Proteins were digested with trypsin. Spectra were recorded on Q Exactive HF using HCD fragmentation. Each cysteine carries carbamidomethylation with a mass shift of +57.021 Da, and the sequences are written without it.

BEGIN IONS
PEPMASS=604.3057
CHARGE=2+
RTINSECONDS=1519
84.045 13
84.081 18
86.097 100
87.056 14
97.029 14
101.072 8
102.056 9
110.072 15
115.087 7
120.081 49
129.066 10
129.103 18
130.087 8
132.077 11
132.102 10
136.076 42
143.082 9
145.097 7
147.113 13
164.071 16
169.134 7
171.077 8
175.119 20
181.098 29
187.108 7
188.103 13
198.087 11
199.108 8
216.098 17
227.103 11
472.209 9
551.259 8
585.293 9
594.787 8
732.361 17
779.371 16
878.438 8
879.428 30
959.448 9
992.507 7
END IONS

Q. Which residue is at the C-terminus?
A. Arginine (R)

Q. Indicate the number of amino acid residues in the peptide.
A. A total of 9 residues.

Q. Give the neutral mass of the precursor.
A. That works out to 1206.597 Da: (m/z − 1.00728) × 2.

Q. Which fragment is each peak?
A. 86.097 immonium L/I, 87.056 a1, 110.072 immonium H, 120.081 immonium F, 175.119 y1, 188.103 a2, 198.087 b2-H2O, 216.098 b2, 472.209 y3, 585.293 y4, 732.361 y5, 879.428 y6, 992.507 y7

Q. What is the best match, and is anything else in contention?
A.
1. NTIFFIHCR (high, 99%)

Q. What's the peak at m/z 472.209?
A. At m/z 472.209: y3, corresponding to the last 3 residues (HCR), charge 1+.

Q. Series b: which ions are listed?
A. b2.